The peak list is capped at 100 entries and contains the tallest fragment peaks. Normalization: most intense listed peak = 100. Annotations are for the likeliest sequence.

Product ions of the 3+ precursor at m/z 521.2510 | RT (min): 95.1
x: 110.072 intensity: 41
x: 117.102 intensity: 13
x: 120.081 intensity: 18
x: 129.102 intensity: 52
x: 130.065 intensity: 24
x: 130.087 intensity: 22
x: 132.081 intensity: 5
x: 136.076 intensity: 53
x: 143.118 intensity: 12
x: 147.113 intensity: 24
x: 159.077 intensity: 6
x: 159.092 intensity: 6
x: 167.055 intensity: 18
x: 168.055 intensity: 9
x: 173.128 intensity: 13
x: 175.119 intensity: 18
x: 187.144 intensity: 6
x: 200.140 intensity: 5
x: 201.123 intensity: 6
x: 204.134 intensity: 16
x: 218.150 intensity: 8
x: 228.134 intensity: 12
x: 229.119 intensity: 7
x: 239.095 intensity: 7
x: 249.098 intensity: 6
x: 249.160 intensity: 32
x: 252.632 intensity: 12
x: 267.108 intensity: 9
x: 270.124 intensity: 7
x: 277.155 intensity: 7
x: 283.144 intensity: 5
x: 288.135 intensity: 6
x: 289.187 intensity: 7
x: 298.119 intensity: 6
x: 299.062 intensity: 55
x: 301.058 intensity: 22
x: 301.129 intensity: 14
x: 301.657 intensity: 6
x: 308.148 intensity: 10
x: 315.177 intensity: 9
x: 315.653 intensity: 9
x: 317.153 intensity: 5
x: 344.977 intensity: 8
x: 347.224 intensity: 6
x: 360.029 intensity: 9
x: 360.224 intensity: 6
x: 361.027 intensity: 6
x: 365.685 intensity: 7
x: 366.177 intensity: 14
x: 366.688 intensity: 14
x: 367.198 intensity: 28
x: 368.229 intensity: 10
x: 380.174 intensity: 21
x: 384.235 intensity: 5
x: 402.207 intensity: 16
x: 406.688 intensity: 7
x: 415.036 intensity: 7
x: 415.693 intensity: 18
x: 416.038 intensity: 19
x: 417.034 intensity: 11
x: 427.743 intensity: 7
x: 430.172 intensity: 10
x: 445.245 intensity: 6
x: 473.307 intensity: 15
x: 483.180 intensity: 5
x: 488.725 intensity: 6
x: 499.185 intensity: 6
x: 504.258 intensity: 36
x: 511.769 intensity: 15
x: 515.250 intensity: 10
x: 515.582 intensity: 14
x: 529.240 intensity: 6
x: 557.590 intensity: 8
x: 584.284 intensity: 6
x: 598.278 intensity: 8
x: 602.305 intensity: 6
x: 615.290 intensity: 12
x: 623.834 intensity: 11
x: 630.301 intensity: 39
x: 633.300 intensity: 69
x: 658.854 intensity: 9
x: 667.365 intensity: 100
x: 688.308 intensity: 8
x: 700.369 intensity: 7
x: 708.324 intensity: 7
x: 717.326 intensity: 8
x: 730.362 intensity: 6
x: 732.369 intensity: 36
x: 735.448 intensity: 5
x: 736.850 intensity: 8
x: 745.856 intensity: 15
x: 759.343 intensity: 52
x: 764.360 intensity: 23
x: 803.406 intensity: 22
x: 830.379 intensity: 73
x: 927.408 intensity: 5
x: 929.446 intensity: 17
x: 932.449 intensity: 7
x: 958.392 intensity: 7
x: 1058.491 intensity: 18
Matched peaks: 110.072 [immonium H] | 129.102 [y1-H2O] | 130.087 [y1-NH3] | 136.076 [immonium Y] | 147.113 [y1] | 159.077 [b2] | 159.092 [immonium W] | 201.123 [int VE-CO] | 204.134 [y2] | 229.119 [int VE] | 249.098 [int EH-H2O] | 252.632 [y4 2+] | 267.108 [int EH] | 301.129 [int HY] | 308.148 [y5-H2O 2+] | 315.177 [b3] | 315.653 [b5 2+] | 317.153 [y5 2+] | 366.177 [int VEH] | 366.688 [y6 2+] | 367.198 [y3] | 380.174 [b6 2+] | 402.207 [y7 2+] | 406.688 [b7-H2O 2+] | 415.693 [b7 2+] | 430.172 [int EHY] | 504.258 [y4] | 515.250 [p-H2O 3+] | 515.582 [p-H2O 3+ isotope] | 529.240 [int VEHY] | 598.278 [b10 2+] | 602.305 [a5] | 615.290 [y5-H2O] | 630.301 [b5] | 633.300 [y5] | 708.324 [b12 2+] | 732.369 [y6] | 736.850 [y12-H2O 2+] | 745.856 [y12 2+] | 759.343 [b6] | 803.406 [y7] | 830.379 [b7] | 929.446 [b8] | 932.449 [y8] | 1058.491 [b9]
Proposed sequence: ASRWEEAVEHYGK
Probability correct: 0.99
Other candidates: none
Elemental formula: C69H100N20O22; Bond coverage: 11 of 12; Neutral mass: 1560.731 Da; Order not fixed by the main ion series: W4-E5

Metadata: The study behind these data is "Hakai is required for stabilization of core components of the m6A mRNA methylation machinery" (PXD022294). Sample origin: Drosophila melanogaster. Sample details: strain: S2R+; material: cells; genotype: control knockdown (lacZ dsRNA). The protease used was trypsin. Fragment spectra were generated by HCD and measured on Q Exactive Plus.